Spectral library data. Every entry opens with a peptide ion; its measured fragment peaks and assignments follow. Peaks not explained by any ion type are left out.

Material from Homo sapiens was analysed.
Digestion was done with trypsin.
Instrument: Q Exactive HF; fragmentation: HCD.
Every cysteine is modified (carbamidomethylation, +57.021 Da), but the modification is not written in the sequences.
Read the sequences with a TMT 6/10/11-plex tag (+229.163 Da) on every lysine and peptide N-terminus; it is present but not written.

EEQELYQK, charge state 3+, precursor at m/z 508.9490
136.076,"962" Imm-Y;
230.170,"438" cleaved tag;
244.157,"50" y(2)-NH3++;
292.128,"20" internal YQ;
331.217,"89" a(1);
359.212,"249" b(1);
376.275,"681" y(1);
460.260,"127" a(2);
470.245,"26" b(2)-H2O;
486.323,"47" y(2)-H2O;
487.307,"337" y(2)-NH3;
488.255,"528" b(2);
504.334,"514" y(2);
588.318,"210" a(3);
598.303,"23" b(3)-H2O;
599.287,"22" b(3)-NH3;
616.313,"795" b(3);
667.397,"391" y(3);
717.361,"454" a(4);
728.326,"38" b(4)-NH3;
745.356,"999" b(4);
780.481,"33" y(4);
830.444,"81" a(5);
858.440,"132" b(5)
Posterior probability: 99%

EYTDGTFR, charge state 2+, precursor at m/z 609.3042
112.087,"90" Imm-R-NH3;
120.081,"688" Imm-F;
136.076,"150" Imm-Y;
158.092,"252" y(1)-NH3;
175.119,"656" y(1);
230.170,"509" cleaved tag;
305.160,"215" y(2)-NH3;
322.187,"66" y(2);
331.218,"214" a(1);
359.212,"376" b(1);
462.246,"103" y(4)-H2O;
463.230,"89" y(4)-NH3;
480.256,"999" y(4);
494.281,"67" a(2);
522.276,"229" b(2);
623.323,"97" b(3);
696.332,"43" y(6);
738.350,"473" b(4);
795.372,"253" b(5);
859.393,"146" y(7);
868.424,"157" a(6);
878.409,"120" b(6)-H2O;
896.419,"125" b(6)
Posterior probability: 99%

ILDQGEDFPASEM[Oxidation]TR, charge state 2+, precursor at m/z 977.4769
112.087,"33" Imm-R-NH3;
120.081,"101" Imm-F;
141.102,"37" internal PA-CO;
158.092,"54" y(1)-NH3;
169.097,"47" internal PA;
175.119,"229" y(1);
230.170,"999" cleaved tag;
238.119,"42" internal PAS-H2O;
256.129,"49" internal PAS;
259.140,"105" y(2)-NH3;
276.167,"95" y(2);
315.259,"396" a(1);
343.254,"497" b(1);
359.204,"128" y(3)-CH4SO;
385.172,"44" internal PASE;
428.343,"44" a(2);
456.338,"204" b(2);
571.365,"676" b(3);
575.279,"43" y(5)-CH4SO;
671.429,"42" a(4);
699.424,"119" b(4);
743.368,"185" y(7)-CH4SO;
756.445,"67" b(5);
857.493,"50" a(6);
885.487,"85" b(6);
890.436,"744" y(8)-CH4SO;
945.476,"227" p-CH4SO++;
954.434,"41" y(8);
1000.515,"488" b(7);
1005.464,"83" y(9)-CH4SO;
1119.588,"103" a(8);
1134.505,"30" y(10)-CH4SO;
1147.583,"161" b(8);
1191.528,"112" y(11)-CH4SO;
1319.587,"154" y(12)-CH4SO;
1434.613,"97" y(13)-CH4SO;
1547.697,"125" y(14)-CH4SO
Posterior probability: 99%

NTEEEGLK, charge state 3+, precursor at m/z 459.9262
187.071,"29" internal EG;
230.170,"511" cleaved tag;
241.082,"102" internal EE-H2O;
259.092,"24" internal EE;
316.218,"39" a(1);
344.213,"171" b(1);
359.249,"32" y(1)-NH3;
376.275,"999" y(1);
417.265,"89" a(2);
427.250,"80" b(2)-H2O;
445.260,"182" b(2);
489.359,"148" y(2);
546.308,"112" a(3);
546.381,"220" y(3);
556.293,"24" b(3)-H2O;
574.303,"269" b(3);
657.412,"34" y(4)-H2O;
675.351,"105" a(4);
675.423,"41" y(4);
703.346,"192" b(4);
832.388,"55" b(5);
889.409,"71" b(6)
Posterior probability: 99%

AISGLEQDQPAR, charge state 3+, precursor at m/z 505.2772
112.087,"39" Imm-R-NH3;
158.092,"107" y(1)-NH3;
169.097,"65" internal PA;
175.119,"427" y(1);
229.129,"52" y(2)-NH3;
230.171,"495" cleaved tag;
243.134,"42" internal LE;
244.093,"72" internal QD;
246.156,"73" y(2);
273.212,"118" a(1);
297.155,"41" internal QPA;
301.207,"325" b(1);
326.182,"207" y(3)-NH3;
343.209,"397" y(3);
386.296,"79" a(2);
414.291,"240" b(2);
453.257,"136" y(4)-H2O;
454.241,"167" y(4)-NH3;
471.267,"319" y(4);
473.329,"51" a(3);
483.313,"86" b(3)-H2O;
501.323,"352" b(3);
530.350,"64" a(4);
540.334,"162" b(4)-H2O;
558.345,"999" b(4);
586.294,"159" y(5);
643.434,"235" a(5);
671.429,"273" b(5);
697.326,"106" y(6)-NH3;
714.353,"130" y(6);
800.472,"95" b(6);
843.394,"52" y(7)
Posterior probability: 99%

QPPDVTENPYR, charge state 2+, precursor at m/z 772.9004
136.076,"298" Imm-Y;
158.092,"92" y(1)-NH3;
175.119,"222" y(1);
230.170,"999" cleaved tag;
310.140,"98" internal PPD;
321.155,"48" y(2)-NH3;
330.233,"485" a(1);
358.228,"457" b(1);
409.208,"53" internal PPDV;
418.208,"130" y(3)-NH3;
435.235,"107" y(3);
532.252,"70" y(4)-NH3;
549.278,"190" y(4);
639.299,"56" internal PPDVTE;
667.360,"82" b(4);
678.319,"42" y(5);
779.369,"56" y(6);
878.436,"269" y(7);
993.464,"96" y(8);
1090.516,"141" y(9);
1170.544,"45" y(10)-NH3;
1187.568,"292" y(10)
Posterior probability: 99%